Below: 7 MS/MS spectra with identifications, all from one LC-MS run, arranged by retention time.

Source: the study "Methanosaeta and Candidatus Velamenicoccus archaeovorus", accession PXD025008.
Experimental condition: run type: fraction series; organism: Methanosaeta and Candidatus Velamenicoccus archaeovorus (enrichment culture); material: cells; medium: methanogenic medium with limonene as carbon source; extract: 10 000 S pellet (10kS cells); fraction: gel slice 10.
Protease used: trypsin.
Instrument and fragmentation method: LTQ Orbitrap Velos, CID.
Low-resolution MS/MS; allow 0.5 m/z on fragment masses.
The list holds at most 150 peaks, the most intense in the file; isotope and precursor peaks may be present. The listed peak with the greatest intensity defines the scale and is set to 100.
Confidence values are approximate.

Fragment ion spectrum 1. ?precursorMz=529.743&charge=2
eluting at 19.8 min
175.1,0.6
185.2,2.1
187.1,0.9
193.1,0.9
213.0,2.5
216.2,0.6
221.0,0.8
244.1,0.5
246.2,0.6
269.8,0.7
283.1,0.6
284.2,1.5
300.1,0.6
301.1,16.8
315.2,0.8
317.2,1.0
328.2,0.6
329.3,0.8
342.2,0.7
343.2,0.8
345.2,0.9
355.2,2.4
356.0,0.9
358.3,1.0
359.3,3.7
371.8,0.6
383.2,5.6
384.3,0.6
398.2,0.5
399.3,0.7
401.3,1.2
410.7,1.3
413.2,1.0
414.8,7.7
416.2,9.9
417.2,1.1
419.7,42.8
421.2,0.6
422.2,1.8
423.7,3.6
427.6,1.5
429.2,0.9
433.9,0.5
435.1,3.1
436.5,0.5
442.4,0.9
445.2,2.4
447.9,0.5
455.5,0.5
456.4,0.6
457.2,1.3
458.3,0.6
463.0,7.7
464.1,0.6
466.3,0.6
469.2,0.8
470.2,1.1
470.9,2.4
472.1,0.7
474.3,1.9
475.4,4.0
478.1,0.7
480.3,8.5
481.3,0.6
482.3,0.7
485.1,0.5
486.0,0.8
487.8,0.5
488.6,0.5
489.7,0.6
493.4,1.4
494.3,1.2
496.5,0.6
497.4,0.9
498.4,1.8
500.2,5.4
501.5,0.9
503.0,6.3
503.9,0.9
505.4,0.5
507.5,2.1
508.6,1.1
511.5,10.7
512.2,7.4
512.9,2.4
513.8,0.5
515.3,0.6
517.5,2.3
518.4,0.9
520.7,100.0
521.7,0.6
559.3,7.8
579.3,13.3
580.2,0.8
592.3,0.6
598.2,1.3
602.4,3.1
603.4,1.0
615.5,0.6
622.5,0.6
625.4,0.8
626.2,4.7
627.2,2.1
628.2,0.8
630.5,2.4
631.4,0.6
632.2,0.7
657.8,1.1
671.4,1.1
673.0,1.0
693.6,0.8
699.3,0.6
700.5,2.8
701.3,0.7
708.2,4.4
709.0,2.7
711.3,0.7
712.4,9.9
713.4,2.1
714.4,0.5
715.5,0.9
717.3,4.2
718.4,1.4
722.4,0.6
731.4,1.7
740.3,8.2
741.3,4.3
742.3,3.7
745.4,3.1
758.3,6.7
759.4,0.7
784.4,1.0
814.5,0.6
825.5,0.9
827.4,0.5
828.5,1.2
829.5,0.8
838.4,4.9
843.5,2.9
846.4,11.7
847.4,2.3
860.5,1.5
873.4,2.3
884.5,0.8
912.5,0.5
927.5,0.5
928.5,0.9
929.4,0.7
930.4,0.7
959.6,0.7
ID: QSTYYDPGK
ID confidence: 99%
Competing matches: n/a
PTMs: none | Share of listed intensity explained: 39% | Observed mass: 1057.471 Da
Fragment ions: 301.1 y3, 416.2 y4, 579.3 y5, 843.5 y7, 480.3 b4, 758.3 b6, 626.2 b5-NH3, 740.3 b6-H2O, 520.7 precursor-H2O^2+, 417.2 y4 isotope, 481.3 b4 isotope, 580.2 y5 isotope, 627.2 b5-NH3 isotope, 759.4 b6 isotope

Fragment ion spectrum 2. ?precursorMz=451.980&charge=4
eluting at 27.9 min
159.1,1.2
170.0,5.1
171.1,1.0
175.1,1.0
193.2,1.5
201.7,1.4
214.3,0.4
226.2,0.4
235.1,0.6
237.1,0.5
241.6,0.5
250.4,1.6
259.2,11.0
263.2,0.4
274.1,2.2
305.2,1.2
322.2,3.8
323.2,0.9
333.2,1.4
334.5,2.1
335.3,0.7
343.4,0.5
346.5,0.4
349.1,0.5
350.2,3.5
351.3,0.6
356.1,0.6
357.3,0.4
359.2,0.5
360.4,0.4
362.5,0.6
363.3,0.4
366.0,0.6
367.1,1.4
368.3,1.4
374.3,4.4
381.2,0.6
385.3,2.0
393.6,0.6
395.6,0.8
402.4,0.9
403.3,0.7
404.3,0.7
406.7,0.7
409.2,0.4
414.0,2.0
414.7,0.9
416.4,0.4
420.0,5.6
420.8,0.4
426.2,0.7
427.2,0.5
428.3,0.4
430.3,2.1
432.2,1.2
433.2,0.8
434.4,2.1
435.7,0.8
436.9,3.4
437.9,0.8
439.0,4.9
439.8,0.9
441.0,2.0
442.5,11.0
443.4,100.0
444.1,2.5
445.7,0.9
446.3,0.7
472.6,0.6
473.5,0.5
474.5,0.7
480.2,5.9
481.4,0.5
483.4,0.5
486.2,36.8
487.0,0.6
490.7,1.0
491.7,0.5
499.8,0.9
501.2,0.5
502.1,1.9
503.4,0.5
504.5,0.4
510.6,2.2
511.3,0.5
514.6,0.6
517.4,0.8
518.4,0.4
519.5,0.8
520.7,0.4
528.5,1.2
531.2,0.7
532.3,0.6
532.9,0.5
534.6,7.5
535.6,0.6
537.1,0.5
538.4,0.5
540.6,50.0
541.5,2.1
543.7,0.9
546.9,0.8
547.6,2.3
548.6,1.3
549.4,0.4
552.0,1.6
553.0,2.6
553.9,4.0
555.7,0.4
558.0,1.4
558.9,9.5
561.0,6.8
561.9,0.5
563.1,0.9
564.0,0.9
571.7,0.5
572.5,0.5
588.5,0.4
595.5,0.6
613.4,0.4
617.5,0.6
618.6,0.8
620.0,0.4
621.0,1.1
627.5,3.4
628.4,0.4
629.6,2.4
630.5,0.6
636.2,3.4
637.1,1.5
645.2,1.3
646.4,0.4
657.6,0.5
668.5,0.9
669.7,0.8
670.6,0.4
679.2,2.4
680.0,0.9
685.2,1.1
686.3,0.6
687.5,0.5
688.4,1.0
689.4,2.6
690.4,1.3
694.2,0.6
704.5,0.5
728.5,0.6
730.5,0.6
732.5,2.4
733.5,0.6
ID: WYVVHTQTGSEDKVR
ID confidence: 99%
Competing matches: n/a
PTMs: none | Share of listed intensity explained: 29% | Observed mass: 1803.891 Da
Fragment ions: 274.1 y2, 259.2 y4^2+, 510.6 y9^2+, 561.0 y10^2+, 486.2 y13^3+, 540.6 y14^3+, 350.2 b2, 322.2 a2, 351.3 b2 isotope

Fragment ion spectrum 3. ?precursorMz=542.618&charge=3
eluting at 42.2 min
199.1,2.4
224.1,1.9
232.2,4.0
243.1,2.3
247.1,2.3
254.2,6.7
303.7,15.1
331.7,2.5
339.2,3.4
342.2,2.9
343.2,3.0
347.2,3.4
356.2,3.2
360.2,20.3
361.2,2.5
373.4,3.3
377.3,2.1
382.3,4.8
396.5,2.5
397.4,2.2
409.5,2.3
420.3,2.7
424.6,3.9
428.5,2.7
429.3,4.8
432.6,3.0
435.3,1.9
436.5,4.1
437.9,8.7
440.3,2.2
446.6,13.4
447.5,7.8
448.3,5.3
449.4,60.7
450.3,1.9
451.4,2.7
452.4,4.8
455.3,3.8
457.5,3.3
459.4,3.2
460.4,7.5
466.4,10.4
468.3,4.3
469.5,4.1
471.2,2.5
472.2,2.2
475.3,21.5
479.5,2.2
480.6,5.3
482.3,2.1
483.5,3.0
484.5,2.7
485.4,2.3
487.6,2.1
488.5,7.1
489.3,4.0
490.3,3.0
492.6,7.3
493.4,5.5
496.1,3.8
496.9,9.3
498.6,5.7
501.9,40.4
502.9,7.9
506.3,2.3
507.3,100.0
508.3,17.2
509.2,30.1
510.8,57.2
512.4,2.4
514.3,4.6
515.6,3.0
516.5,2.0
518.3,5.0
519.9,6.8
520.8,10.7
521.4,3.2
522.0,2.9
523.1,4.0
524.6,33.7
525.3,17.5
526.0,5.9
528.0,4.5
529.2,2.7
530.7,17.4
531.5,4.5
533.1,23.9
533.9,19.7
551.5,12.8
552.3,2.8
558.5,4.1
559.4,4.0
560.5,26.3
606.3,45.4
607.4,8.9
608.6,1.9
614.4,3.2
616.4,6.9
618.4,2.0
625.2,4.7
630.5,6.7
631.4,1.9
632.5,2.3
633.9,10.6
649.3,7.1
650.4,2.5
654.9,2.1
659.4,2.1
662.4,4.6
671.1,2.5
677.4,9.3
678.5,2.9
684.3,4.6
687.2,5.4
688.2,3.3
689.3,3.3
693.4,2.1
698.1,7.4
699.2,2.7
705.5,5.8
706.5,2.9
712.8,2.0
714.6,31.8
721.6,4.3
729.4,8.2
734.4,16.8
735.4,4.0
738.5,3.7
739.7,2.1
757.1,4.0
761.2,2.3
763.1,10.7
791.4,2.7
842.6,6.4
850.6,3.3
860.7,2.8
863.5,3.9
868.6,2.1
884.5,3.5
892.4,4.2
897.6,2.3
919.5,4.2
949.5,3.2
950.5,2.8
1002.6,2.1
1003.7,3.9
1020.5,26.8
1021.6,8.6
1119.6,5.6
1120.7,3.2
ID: TPSLHINEGAVFQGR
ID confidence: 99%
Competing matches: n/a
PTMs: none | Share of listed intensity explained: 50% | Observed mass: 1624.832 Da
Fragment ions: 232.2 y2, 360.2 y3, 507.3 y4, 606.3 y5, 303.7 y5^2+, 677.4 y6, 734.4 y7, 863.5 y8, 714.6 y13^2+, 763.1 y14^2+, 509.2 y14^3+, 199.1 b2, 649.3 b6, 892.4 b8, 446.6 b8^2+, 949.5 b9, 475.3 b9^2+, 1020.5 b10, 510.8 b10^2+, 1119.6 b11, 560.5 b11^2+, 633.9 b12^2+, 437.9 b8-H2O^2+, 466.4 b9-H2O^2+, 501.9 b10-H2O^2+, 551.5 b11-H2O^2+, 361.2 y3 isotope, 508.3 y4 isotope, 607.4 y5 isotope, 650.4 b6 isotope, 678.5 y6 isotope, 735.4 y7 isotope, 1021.6 b10 isotope, 1120.7 b11 isotope

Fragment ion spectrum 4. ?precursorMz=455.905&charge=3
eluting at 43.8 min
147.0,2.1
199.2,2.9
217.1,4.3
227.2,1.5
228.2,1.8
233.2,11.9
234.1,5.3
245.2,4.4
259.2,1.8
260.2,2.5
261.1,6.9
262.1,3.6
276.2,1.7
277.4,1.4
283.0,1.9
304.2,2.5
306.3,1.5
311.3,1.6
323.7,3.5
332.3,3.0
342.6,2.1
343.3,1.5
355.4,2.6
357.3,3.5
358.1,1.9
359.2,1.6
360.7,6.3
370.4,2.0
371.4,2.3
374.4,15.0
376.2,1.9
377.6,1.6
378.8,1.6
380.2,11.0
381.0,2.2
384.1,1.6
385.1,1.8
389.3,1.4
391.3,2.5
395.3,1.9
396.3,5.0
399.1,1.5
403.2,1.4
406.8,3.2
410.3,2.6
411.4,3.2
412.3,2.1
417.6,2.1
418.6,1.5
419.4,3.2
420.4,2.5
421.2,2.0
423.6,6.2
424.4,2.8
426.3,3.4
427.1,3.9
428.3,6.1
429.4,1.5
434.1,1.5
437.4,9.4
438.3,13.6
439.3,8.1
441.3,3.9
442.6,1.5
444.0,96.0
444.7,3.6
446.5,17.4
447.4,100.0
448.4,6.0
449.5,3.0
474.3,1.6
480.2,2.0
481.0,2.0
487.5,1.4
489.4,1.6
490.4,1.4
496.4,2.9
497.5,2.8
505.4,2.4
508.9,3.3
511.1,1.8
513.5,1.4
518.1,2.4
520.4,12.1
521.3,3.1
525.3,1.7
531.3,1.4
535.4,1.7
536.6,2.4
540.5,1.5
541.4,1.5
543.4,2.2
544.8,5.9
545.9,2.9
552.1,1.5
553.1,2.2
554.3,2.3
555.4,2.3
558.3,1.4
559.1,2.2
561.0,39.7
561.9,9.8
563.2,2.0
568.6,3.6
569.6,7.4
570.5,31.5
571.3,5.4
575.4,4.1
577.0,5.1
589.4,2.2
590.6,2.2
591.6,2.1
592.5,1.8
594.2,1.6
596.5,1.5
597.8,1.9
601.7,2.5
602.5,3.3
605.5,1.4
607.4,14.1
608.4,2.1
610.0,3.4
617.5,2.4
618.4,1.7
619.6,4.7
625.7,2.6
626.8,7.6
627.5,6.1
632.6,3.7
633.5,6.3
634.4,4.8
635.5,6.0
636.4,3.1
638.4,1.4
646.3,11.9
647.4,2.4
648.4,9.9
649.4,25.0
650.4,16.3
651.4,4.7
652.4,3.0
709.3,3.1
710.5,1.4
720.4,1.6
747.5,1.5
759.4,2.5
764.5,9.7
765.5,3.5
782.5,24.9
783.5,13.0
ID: AGDIAFAISTSGGAK
ID confidence: 90%
Competing matches: n/a
PTMs: none | Share of listed intensity explained: 9% | Observed mass: 1364.693 Da
Fragment ions: 332.3 y4, 520.4 y6, 607.4 y7, 357.3 b4, 428.3 b5, 575.4 b6, 646.3 b7, 759.4 b8, 380.2 b8^2+, 429.4 b5 isotope, 521.3 y6 isotope, 608.4 y7 isotope, 647.4 b7 isotope

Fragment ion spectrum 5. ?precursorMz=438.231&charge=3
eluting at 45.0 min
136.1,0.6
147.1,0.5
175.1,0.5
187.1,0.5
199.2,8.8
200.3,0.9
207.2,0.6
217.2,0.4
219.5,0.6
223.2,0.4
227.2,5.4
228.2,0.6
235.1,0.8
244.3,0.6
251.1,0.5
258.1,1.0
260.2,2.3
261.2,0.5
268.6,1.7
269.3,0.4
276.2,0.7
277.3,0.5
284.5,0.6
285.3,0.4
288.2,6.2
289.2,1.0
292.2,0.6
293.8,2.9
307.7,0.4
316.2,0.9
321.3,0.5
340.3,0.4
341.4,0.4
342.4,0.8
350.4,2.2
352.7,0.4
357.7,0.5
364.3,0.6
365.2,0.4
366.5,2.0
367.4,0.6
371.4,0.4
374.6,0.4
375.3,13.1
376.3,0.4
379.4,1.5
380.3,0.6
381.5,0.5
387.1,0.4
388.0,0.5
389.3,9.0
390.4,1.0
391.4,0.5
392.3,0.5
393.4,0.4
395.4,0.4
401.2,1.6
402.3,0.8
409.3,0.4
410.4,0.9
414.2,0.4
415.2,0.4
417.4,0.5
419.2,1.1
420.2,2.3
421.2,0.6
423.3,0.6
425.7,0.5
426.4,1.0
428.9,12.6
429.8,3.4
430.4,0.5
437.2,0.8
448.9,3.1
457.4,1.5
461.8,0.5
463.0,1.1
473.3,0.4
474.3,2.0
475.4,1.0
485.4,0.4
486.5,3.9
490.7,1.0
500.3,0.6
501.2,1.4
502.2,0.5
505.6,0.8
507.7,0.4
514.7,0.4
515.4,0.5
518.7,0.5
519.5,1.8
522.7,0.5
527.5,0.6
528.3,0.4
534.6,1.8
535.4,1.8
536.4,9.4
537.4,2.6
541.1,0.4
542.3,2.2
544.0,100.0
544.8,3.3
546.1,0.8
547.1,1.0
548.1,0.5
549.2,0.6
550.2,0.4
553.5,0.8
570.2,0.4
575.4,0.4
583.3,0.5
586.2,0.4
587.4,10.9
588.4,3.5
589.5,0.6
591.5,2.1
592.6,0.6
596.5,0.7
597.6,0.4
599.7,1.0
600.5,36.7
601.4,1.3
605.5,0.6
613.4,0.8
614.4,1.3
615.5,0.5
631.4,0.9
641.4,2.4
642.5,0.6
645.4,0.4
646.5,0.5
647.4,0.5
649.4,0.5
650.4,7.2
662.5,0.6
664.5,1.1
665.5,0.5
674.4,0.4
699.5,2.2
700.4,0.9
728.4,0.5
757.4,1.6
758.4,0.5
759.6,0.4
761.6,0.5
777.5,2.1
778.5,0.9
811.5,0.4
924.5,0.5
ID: LLDDVGFDYKK
ID confidence: 99%
Competing matches: n/a
PTMs: none | Share of listed intensity explained: 52% | Observed mass: 1311.671 Da
Fragment ions: 428.9 y7^2+, 486.5 y8^2+, 544.0 y9^2+, 600.5 y10^2+, 227.2 b2, 536.4 y4-NH3, 199.2 a2, 537.4 y4-NH3 isotope

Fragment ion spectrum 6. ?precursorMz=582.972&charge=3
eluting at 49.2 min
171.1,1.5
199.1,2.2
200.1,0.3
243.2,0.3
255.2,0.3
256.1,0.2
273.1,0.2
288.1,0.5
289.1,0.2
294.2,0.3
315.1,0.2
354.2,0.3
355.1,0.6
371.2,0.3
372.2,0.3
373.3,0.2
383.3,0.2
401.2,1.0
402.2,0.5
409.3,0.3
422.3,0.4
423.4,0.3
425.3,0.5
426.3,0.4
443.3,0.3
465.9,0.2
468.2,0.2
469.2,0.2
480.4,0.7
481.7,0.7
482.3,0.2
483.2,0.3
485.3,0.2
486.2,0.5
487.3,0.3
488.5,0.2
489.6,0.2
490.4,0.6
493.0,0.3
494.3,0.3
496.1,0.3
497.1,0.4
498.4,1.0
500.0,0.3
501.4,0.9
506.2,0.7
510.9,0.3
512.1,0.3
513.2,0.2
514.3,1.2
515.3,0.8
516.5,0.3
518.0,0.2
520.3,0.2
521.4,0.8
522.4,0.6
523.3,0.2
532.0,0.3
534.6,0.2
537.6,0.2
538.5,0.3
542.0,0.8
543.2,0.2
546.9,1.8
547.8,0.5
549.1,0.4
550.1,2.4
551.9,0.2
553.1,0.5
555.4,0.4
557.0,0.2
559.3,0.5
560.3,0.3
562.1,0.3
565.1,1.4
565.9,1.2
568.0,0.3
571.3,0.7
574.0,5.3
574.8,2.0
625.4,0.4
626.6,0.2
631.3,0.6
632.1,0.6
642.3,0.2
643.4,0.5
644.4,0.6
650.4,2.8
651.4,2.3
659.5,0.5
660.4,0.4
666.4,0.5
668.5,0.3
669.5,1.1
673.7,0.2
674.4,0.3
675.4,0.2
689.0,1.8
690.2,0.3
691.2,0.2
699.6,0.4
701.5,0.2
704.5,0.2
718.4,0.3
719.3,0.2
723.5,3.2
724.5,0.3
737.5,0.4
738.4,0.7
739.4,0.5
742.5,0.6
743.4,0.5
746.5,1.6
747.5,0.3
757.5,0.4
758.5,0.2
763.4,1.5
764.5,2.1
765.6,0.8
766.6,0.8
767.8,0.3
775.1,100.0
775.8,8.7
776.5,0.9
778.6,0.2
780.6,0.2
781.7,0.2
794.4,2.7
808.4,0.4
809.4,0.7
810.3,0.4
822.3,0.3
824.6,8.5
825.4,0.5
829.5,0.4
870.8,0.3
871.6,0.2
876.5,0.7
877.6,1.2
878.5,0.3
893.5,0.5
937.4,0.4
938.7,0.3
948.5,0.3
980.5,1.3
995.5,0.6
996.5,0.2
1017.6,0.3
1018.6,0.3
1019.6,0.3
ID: VVGDDLFAVNTDPTKR
ID confidence: 90%
Competing matches: n/a
PTMs: none | Share of listed intensity explained: 54% | Observed mass: 1745.894 Da
Fragment ions: 775.1 y14^2+, 824.6 y15^2+, 550.1 y15^3+, 199.1 b2

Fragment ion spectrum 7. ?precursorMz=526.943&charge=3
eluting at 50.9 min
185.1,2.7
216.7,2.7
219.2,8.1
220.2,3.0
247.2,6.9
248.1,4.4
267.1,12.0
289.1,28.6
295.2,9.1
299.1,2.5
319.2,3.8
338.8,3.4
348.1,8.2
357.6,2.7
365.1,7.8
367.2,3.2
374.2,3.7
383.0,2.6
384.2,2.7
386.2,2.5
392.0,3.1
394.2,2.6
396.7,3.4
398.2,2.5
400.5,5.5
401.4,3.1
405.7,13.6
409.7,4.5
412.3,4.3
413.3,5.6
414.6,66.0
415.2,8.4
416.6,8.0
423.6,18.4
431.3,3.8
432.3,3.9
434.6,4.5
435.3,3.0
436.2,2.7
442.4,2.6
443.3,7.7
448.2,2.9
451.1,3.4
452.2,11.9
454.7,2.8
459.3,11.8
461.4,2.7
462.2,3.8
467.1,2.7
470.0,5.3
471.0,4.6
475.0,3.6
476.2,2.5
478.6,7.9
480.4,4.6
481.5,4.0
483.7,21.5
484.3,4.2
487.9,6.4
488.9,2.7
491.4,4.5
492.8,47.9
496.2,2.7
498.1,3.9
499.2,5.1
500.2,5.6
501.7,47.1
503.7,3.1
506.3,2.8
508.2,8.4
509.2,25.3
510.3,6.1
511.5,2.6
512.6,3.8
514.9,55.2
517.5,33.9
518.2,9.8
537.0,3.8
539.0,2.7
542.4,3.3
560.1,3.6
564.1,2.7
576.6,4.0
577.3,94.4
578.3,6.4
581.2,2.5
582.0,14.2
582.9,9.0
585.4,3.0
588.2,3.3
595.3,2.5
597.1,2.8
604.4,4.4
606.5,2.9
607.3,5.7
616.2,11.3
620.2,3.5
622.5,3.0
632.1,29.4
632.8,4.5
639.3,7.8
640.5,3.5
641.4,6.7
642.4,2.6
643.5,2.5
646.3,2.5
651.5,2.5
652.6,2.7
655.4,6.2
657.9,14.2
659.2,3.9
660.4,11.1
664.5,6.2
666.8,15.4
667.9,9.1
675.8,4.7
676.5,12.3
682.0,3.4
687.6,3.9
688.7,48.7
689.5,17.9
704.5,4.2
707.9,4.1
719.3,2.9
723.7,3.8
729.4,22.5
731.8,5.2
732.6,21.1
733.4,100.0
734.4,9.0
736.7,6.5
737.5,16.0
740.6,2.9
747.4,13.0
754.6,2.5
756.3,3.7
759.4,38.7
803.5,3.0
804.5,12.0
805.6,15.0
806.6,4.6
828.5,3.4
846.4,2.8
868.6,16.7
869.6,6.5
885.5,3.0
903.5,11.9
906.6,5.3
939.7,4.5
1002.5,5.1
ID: VFTPGTGSVGVPGFEK
ID confidence: 99%
Competing matches: n/a
PTMs: none | Share of listed intensity explained: 39% | Observed mass: 1577.807 Da
Fragment ions: 577.3 y5, 289.1 y5^2+, 676.5 y6, 733.4 y7, 416.6 y8^2+, 616.2 y13^2+, 666.8 y14^2+, 247.2 b2, 348.1 b3, 660.4 b7, 747.4 b8, 846.4 b9, 423.6 b9^2+, 903.5 b10, 452.2 b10^2+, 1002.5 b11, 501.7 b11^2+, 729.4 b8-H2O, 414.6 b9-H2O^2+, 492.8 b11-H2O^2+, 219.2 a2, 578.3 y5 isotope, 734.4 y7 isotope